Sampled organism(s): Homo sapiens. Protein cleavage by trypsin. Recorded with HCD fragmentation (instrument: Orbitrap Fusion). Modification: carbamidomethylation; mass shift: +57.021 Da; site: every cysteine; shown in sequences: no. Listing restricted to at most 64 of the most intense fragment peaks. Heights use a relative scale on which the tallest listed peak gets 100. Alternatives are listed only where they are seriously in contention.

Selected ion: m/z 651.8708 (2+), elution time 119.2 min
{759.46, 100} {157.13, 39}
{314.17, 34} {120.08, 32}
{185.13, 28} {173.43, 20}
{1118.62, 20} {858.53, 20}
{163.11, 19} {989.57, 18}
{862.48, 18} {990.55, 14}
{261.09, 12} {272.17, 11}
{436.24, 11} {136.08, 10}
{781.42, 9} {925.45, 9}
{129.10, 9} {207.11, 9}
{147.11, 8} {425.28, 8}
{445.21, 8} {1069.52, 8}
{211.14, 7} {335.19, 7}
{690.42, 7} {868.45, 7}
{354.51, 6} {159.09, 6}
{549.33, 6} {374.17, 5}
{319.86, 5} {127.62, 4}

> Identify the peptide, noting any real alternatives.
  ALEMVPLLTSTK, 0.99

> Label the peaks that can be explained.
759.46 → y7
157.13 → a2
314.17 → b3
185.13 → b2
1118.62 → y10
858.53 → y8
989.57 → y9
261.09 → int EM
436.24 → y4
129.10 → y1-H2O
147.11 → y1
425.28 → int PLLT
445.21 → b4
211.14 → int PL
335.19 → y3
549.33 → y5
374.17 → int LEM